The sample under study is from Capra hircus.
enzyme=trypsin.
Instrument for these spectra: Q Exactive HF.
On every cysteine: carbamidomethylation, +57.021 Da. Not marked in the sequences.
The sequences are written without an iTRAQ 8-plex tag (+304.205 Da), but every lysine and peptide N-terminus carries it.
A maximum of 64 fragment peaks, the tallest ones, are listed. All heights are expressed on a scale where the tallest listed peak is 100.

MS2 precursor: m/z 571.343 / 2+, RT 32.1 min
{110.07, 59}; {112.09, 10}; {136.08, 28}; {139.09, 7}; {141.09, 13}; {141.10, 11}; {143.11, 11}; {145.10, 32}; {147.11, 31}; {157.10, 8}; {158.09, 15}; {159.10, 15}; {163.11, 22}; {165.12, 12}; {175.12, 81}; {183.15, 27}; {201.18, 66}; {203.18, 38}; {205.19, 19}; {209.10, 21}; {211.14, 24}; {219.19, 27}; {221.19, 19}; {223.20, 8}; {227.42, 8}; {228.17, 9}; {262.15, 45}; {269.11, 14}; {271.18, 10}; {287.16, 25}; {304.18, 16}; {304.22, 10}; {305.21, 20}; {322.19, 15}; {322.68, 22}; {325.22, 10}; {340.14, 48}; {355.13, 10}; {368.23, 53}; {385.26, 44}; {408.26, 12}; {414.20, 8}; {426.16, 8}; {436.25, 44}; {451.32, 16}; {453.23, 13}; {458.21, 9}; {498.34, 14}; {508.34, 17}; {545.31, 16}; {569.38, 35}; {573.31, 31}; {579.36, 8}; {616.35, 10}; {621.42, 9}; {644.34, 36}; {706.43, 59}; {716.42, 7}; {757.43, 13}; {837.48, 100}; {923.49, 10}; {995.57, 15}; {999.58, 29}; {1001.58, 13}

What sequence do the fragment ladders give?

With m/z 571.343 and charge 2+, the precursor has a neutral mass of 1140.671 Da.

The y-ion series, read from the C-terminus, with a start of 19.018 (water plus a proton):
y1 175.12: +156.10 = R
y3 385.26: +210.14 = tentatively L/I + P, order unknown
y4 498.34: +113.08 = L/I
y5 569.38: +71.04 = A
y6 706.43: +137.05 = H
How far from the last y ion to MH+? 435.25 = M with the terminal +304.21

Starting from a proton (1.007), the b series reads from the N-terminus:
b1 436.25: +435.24 = M with the terminal +304.21
b2 573.31: +137.06 = H
b3 644.34: +71.03 = A
b4 757.43: +113.09 = L/I
Delta mass, final b ion to full peptide (MH+ minus water): 366.24 = an unresolved gap

Partial sequence: MHAL[gap 210.14]R. L = Leu or Ile.

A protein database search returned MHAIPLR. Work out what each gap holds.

PL weighs 210.137, for the gap of 210.14.
The peptide's calculated mass is 1140.674 Da.

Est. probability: 0.99
Ion assignments: 110.07 immonium H | 112.09 immonium R-NH3 | 158.09 y1-NH3 | 175.12 y1 | 271.18 y2-NH3 | 322.19 internal-HAI | 368.23 y3-NH3 | 385.26 y3 | 408.26 a1 | 436.25 b1 | 498.34 y4 | 545.31 a2 | 569.38 y5 | 573.31 b2 | 616.35 a3 | 644.34 b3 | 706.43 y6 | 757.43 b4